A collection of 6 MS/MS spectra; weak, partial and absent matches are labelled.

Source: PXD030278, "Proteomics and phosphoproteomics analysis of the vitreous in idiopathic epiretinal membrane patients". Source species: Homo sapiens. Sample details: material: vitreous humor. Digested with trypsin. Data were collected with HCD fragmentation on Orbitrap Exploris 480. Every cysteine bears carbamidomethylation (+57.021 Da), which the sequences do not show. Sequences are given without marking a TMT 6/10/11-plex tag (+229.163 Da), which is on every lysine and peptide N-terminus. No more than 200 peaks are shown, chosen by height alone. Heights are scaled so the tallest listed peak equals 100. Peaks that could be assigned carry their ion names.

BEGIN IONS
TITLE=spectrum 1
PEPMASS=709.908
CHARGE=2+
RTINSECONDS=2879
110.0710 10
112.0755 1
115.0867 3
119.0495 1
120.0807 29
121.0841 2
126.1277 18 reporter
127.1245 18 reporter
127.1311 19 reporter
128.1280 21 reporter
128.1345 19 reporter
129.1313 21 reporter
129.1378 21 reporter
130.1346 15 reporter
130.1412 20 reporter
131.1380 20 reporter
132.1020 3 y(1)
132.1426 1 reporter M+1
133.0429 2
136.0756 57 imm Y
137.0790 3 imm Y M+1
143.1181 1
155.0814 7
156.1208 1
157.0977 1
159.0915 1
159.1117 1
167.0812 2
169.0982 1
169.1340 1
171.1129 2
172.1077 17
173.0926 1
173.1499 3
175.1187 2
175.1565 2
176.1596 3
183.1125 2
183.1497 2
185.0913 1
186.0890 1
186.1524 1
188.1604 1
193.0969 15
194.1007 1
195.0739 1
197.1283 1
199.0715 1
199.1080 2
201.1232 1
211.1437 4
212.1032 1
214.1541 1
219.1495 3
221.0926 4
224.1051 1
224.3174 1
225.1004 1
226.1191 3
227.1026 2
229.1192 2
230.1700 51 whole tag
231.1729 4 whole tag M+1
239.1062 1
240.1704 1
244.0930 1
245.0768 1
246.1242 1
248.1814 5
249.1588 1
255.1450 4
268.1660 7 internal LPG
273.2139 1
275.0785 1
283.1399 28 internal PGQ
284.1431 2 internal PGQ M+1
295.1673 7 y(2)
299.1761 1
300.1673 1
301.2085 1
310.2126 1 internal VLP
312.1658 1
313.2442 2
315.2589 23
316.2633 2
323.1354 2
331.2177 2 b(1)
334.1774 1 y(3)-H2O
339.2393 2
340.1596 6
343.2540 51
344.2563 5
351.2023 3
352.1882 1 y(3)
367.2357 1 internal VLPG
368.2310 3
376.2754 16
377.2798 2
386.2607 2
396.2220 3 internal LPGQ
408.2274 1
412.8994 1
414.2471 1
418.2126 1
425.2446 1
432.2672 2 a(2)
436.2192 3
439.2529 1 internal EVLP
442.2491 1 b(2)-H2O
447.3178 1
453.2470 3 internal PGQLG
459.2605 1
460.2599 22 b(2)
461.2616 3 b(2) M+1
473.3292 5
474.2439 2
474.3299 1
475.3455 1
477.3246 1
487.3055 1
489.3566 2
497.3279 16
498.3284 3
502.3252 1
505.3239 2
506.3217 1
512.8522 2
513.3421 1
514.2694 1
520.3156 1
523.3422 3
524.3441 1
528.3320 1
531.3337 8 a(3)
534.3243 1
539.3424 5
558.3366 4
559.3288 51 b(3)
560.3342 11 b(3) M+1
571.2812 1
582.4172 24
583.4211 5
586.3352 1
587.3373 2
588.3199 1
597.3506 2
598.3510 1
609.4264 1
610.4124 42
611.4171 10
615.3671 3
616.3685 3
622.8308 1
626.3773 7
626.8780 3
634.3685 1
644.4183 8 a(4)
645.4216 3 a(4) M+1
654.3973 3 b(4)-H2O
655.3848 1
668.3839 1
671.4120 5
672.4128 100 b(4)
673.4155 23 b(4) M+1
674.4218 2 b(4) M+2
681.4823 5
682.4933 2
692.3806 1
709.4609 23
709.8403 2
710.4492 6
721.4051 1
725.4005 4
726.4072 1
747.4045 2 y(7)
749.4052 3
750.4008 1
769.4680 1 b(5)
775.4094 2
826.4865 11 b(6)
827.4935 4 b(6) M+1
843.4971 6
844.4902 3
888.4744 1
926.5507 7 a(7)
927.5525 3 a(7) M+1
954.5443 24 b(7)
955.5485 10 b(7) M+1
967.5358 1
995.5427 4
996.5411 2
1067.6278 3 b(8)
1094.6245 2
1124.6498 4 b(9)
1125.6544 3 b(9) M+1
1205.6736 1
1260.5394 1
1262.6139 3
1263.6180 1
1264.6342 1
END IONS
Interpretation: TEVLPGQLGYL
Estimated confidence: very strong, 99%
Calculated monoisotopic mass: 1417.8020 Da; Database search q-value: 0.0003; Stretches of unproven order: none

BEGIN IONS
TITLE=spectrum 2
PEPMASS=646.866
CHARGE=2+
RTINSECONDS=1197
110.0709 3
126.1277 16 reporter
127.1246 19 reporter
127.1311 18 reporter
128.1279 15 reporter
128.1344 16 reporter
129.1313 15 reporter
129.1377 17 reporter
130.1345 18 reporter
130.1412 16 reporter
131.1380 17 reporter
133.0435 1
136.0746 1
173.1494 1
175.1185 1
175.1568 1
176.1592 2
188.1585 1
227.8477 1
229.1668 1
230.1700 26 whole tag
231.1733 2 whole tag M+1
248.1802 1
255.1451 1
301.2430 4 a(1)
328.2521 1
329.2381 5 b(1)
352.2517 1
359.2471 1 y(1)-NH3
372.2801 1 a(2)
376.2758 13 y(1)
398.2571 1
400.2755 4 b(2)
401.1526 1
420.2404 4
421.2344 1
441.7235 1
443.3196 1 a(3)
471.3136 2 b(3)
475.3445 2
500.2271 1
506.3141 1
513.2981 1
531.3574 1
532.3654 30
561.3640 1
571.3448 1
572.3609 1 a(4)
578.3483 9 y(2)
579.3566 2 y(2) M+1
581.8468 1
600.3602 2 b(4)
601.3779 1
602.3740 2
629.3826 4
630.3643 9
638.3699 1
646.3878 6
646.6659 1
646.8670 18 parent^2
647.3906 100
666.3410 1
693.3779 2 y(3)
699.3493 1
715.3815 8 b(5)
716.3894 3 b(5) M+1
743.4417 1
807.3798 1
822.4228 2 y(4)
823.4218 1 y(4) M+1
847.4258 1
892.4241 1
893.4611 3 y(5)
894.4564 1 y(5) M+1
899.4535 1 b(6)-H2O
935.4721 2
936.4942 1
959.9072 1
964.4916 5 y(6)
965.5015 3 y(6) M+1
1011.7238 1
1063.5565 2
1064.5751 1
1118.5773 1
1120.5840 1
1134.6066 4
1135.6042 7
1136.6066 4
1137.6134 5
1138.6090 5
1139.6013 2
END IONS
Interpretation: VAAEDW(ox)K
Estimated confidence: strong, 90%
Calculated monoisotopic mass: 1291.7178 Da; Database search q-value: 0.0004; Stretches of unproven order: none

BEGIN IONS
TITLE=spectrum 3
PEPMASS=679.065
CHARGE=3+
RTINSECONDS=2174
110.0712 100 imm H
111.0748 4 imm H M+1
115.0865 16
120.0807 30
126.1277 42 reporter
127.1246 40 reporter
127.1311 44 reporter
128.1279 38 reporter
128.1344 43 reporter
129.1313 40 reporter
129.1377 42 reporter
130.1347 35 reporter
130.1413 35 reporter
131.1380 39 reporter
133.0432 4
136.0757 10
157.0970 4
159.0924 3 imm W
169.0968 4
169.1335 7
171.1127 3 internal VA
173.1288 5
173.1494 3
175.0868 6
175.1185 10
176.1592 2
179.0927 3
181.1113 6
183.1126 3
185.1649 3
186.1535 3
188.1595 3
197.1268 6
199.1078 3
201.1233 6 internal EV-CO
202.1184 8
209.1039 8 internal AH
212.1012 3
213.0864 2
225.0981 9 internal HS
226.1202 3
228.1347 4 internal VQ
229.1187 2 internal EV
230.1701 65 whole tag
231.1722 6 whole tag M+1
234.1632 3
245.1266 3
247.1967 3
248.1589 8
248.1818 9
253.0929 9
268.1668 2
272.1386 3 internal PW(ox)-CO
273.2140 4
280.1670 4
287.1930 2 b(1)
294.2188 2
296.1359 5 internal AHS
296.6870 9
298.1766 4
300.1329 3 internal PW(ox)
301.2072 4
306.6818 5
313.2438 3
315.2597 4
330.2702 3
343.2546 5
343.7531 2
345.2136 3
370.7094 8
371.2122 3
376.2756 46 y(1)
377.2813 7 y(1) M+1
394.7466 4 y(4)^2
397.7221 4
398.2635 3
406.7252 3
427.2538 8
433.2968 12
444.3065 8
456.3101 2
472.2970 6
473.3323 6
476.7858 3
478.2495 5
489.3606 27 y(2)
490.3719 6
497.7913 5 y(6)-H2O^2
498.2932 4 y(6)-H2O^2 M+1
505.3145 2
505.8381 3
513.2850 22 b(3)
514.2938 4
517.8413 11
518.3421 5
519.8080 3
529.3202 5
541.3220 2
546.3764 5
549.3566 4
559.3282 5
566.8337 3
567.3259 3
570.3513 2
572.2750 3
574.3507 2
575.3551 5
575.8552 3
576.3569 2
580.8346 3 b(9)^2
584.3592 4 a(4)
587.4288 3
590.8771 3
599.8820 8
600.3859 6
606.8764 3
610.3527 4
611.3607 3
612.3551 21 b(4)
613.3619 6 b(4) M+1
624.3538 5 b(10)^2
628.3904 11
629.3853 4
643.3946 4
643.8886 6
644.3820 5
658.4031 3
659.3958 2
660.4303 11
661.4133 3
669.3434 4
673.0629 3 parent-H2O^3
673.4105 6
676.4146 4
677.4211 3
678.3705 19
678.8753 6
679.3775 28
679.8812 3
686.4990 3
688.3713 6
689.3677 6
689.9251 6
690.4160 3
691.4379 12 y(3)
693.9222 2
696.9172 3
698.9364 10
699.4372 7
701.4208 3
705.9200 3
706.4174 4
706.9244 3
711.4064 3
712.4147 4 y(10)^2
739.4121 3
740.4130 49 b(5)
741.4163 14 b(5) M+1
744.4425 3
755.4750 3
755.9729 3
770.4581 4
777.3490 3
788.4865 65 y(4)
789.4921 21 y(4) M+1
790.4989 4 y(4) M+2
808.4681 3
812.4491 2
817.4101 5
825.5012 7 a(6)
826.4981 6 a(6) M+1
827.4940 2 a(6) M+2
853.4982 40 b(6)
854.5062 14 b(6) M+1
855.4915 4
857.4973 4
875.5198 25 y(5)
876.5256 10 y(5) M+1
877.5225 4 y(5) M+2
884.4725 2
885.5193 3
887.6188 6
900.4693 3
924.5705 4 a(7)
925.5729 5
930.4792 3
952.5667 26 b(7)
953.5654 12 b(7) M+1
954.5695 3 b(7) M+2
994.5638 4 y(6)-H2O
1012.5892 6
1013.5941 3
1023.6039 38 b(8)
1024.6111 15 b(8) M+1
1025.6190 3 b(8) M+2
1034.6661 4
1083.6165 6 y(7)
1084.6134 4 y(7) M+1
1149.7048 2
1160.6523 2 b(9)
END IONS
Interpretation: GPEVQLVAHSPW(ox)LK
Estimated confidence: moderate, 75%
Other possibilities: other, very weak, 25%

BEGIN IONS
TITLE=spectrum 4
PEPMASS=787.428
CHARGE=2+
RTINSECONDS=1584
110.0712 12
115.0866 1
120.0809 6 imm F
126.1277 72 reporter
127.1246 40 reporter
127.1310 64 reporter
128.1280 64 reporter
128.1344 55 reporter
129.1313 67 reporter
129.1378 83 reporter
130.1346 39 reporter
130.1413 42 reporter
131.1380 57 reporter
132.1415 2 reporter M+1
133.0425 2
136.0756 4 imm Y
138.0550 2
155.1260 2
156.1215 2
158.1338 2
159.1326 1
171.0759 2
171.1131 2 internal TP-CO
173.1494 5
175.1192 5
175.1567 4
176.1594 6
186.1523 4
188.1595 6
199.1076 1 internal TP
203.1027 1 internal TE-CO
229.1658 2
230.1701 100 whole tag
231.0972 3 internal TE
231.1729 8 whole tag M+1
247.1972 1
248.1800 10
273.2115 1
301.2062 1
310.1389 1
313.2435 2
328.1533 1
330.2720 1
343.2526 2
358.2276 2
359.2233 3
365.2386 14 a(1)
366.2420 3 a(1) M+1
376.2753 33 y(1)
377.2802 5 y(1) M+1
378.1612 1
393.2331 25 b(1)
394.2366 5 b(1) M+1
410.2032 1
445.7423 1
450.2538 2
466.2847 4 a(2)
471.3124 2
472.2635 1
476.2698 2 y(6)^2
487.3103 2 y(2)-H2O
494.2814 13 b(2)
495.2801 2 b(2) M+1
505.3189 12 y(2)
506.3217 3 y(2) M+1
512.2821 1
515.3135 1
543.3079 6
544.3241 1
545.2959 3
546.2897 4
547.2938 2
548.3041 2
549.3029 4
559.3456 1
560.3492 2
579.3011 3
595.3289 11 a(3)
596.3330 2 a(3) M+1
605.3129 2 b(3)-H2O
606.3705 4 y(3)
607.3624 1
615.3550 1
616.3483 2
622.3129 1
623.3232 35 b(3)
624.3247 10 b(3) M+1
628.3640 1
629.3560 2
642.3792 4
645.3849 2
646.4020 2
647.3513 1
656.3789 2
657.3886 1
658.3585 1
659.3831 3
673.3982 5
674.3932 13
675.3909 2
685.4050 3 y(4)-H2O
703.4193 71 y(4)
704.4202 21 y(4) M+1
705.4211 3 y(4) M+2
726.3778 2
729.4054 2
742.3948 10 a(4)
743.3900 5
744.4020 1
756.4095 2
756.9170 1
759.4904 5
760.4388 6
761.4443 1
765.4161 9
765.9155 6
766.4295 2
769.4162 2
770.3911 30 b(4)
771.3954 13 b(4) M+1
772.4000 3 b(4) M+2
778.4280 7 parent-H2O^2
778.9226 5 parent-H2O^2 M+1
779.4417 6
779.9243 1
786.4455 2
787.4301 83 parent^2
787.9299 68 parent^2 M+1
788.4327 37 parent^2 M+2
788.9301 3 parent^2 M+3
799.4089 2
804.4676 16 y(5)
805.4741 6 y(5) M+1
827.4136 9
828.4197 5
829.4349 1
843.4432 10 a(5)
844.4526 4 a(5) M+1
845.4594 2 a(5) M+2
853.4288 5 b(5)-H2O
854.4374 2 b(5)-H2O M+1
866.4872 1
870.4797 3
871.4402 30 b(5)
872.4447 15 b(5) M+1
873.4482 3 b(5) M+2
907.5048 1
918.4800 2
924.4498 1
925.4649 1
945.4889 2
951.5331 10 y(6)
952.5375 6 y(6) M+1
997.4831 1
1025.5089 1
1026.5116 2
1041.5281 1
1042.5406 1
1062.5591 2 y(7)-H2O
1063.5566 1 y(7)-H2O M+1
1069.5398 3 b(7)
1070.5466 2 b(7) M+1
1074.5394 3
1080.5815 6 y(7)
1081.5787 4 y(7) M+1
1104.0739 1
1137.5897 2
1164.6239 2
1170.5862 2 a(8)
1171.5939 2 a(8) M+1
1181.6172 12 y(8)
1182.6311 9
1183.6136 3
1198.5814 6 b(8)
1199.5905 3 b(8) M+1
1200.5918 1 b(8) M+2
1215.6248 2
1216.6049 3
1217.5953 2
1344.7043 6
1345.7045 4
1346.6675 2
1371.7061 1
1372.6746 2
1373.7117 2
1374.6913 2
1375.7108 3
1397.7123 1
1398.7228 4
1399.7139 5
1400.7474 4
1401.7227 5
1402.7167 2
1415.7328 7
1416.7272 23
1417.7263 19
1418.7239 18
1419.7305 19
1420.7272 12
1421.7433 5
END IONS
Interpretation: YTEFTPTEK
Estimated confidence: very strong, 99%
Calculated monoisotopic mass: 1572.8441 Da; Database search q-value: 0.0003; Stretches of unproven order: none

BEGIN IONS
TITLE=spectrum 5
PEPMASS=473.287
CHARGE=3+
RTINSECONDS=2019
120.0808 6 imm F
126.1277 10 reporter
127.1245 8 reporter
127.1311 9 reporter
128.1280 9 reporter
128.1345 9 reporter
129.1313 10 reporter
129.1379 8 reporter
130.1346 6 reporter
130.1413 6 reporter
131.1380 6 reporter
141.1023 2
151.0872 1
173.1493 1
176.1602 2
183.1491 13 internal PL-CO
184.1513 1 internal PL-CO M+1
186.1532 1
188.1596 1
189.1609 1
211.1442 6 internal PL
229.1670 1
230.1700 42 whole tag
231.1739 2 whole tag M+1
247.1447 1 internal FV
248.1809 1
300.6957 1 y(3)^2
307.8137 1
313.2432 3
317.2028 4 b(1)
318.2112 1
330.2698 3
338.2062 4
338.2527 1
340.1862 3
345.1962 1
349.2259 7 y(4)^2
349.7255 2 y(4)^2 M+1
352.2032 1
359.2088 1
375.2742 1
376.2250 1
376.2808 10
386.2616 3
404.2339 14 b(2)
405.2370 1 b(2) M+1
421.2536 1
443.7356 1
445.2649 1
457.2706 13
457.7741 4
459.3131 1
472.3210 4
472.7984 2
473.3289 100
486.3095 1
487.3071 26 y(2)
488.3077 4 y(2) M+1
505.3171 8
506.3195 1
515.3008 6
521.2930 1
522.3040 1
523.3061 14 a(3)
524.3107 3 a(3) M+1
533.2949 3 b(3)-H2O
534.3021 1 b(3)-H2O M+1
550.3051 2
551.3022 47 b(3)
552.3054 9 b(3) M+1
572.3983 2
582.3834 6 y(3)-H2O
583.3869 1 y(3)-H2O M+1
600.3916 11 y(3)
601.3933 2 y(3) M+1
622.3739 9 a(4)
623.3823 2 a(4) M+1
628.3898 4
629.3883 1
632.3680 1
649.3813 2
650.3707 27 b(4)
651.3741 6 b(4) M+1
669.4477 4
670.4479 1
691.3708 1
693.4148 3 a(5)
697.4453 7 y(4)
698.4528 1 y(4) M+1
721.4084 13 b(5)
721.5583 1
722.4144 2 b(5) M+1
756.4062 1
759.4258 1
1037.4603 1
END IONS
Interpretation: SSFVAPLE(-h2o)K
Estimated confidence: moderate, 80%
Other possibilities: other, very weak, 20%

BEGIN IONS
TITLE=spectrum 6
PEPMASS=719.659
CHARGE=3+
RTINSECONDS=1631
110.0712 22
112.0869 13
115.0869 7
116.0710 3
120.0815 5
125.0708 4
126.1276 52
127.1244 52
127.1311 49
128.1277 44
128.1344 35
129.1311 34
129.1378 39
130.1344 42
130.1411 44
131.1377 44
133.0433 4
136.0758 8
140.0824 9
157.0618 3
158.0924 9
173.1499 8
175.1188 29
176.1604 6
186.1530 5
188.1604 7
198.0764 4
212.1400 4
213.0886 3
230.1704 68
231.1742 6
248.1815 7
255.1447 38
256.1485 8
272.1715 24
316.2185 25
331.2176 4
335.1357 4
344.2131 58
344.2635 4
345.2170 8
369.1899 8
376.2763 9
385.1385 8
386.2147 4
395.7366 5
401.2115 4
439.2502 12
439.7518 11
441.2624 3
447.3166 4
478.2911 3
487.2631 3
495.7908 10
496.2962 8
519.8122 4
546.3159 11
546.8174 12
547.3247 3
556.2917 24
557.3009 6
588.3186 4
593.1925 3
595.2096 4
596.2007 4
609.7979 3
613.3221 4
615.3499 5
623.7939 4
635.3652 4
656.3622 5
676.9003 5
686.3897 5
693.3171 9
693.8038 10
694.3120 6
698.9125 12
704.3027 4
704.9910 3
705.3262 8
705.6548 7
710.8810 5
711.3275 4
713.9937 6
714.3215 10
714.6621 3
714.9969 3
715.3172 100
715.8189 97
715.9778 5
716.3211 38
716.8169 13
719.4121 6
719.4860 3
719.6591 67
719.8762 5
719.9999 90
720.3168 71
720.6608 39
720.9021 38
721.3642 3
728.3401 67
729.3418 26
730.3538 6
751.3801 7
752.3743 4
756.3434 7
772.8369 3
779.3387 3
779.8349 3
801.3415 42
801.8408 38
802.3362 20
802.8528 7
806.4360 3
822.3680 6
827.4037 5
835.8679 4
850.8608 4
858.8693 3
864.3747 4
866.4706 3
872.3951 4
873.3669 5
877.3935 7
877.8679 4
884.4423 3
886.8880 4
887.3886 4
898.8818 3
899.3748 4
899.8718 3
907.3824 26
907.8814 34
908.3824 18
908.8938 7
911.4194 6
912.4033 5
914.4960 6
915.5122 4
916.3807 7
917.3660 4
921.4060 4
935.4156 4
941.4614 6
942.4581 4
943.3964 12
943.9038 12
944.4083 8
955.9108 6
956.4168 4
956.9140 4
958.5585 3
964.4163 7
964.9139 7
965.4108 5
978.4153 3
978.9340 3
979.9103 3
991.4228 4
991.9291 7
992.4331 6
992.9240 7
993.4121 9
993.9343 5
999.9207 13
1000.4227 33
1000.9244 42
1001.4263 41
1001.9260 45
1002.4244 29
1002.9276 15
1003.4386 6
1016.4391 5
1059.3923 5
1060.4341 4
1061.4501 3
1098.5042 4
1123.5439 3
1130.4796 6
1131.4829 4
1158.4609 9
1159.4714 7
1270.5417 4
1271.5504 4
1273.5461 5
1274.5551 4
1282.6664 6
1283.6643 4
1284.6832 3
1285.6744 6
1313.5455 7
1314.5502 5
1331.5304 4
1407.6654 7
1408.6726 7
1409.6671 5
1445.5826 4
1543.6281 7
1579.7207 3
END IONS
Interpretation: unknown